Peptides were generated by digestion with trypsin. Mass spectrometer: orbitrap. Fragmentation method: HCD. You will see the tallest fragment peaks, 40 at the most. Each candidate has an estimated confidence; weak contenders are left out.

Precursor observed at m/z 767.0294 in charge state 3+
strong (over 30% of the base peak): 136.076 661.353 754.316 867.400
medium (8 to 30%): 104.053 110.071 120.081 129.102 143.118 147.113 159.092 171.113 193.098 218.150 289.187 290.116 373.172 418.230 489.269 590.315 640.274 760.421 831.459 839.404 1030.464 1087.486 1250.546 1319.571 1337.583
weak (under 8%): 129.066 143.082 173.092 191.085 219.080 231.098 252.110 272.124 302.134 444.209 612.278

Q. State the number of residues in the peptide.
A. Length: 21 residues.

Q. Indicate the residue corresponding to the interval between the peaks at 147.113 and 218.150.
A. The separation is 71.037, consistent with alanine (A) at residue mass 71.037.

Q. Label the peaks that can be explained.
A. immonium M at 104.053 | immonium H at 110.071 | y1-H2O at 129.102 | immonium Y at 136.076 | internal-AA at 143.082 | internal-AV-CO at 143.118 | y1 at 147.113 | internal-AV at 171.113 | internal-AT at 173.092 | internal-SM-CO at 191.085 | y2 at 218.150 | internal-SM at 219.080 | internal-HN at 252.110 | internal-AEA at 272.124 | y3 at 289.187 | internal-SMA at 290.116 | internal-TAE at 302.134 | internal-ATAE at 373.172 | y4 at 418.230 | y5 at 489.269 | y6 at 590.315 | a5 at 612.278 | b5 at 640.274 | y7 at 661.353 | b6 at 754.316 | y8 at 760.421 | y9 at 831.459 | a7 at 839.404 | b7 at 867.400 | b8 at 1030.464 | b9 at 1087.486 | b10 at 1250.546 | b11-H2O at 1319.571 | b11 at 1337.583

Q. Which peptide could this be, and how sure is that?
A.
  (pyro)-QYDIHNLYGYSMAVATAEAAK: 99%

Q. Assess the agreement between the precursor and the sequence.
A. Referenced to the computed m/z of 767.0282, the error is +1.6 ppm.

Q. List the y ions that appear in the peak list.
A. y1, y2, y3, y4, y5, y6, y7, y8 and y9.

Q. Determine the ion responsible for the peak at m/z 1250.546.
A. The peak at m/z 1250.546 comes from b10, that is, the first 10 residues (QYDIHNLYGY), charge 1+.

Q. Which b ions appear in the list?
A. b5, b6, b7, b8, b9, b10 and b11.